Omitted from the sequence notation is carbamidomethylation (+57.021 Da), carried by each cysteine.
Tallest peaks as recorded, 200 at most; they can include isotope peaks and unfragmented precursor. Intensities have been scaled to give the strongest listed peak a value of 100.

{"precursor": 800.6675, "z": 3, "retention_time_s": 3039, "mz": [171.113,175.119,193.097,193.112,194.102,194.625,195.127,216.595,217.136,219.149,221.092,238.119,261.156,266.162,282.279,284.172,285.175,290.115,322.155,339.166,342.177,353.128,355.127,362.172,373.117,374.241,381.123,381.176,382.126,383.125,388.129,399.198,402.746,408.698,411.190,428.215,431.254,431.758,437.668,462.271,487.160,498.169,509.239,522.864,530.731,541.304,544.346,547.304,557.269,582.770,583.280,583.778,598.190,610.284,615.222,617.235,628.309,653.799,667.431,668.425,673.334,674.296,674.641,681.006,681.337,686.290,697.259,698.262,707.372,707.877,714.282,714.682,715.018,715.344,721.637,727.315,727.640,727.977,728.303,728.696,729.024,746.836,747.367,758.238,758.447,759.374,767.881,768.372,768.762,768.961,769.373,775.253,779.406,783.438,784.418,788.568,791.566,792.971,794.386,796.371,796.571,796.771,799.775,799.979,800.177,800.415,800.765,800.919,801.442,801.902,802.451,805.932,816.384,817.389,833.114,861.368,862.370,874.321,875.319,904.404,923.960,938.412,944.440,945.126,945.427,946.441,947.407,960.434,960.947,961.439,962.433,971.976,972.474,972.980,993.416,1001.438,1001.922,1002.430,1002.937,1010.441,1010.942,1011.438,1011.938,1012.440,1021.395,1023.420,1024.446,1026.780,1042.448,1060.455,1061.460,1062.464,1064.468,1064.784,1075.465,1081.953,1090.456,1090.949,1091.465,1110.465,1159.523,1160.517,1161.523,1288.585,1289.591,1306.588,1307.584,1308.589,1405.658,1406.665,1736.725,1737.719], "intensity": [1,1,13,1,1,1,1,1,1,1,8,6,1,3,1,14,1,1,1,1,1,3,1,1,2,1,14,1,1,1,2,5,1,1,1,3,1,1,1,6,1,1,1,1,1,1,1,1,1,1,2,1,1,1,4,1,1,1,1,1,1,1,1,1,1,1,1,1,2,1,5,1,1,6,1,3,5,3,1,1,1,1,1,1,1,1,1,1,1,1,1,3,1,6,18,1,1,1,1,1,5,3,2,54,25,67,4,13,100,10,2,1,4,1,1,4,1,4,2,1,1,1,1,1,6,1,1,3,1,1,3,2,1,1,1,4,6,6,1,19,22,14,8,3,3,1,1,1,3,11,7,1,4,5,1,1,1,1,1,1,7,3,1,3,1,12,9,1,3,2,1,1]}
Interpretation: GYCPDCNQVFVDETSTQN(+0.98)HK
Confidence: confident, 98%
Modifications: deamidation on N18
Elemental formula: C99H146N28O38S2
Calculated monoisotopic mass: 2398.9794 Da
Share of listed intensity explained: 34%
Protein: E3 SUMO-protein ligase ZNF451 (ZNF451, Q9Y4E5)
Position in protein: 362-381
Species: Homo sapiens
Peaks accounted for: 193.097 = a2, 194.102 = a2 isotope, 221.092 = b2, 266.162 = y2-H2O, 284.172 = y2, 285.175 = y2 isotope, 342.177 = internal NQV, 353.128 = a3, 362.172 = internal FVD, 373.117 = internal CPD, 381.123 = b3, 382.126 = b3 isotope, 399.198 = y3, 408.698 = y7++, 487.160 = internal PDCN, 530.731 = y9++, 615.222 = internal PDCNQ, 628.309 = y5, 653.799 = y11++, 715.344 = y6, 816.384 = y7, 817.389 = y7 isotope, 904.404 = y15++, 945.427 = y8, 1001.438 = y17-H2O++, 1001.922 = y17-NH3++, 1002.430 = y17-NH3++ isotope, 1002.937 = y17-NH3++ 2nd isotope, 1010.441 = y17++, 1010.942 = y17++ isotope, 1011.438 = y17++ 2nd isotope, 1011.938 = y17++ 3rd isotope, 1042.448 = y9-H2O, 1060.455 = y9, 1061.460 = y9 isotope, 1062.464 = y9 2nd isotope, 1090.456 = y18++, 1090.949 = y18++ isotope, 1159.523 = y10, 1160.517 = y10 isotope, 1161.523 = y10 2nd isotope, 1288.585 = y11-H2O, 1289.591 = y11-H2O isotope, 1306.588 = y11, 1307.584 = y11 isotope, 1308.589 = y11 2nd isotope, 1405.658 = y12, 1406.665 = y12 isotope

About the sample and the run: Sample organism: Homo sapiens. Recorded for this sample: strain: U2OS; treatment: hydroxyurea; time: 2 h; extract: His10-SUMO-2 conjugate purification (denaturing). Proteolysis: trypsin. Precursors were fragmented using HCD.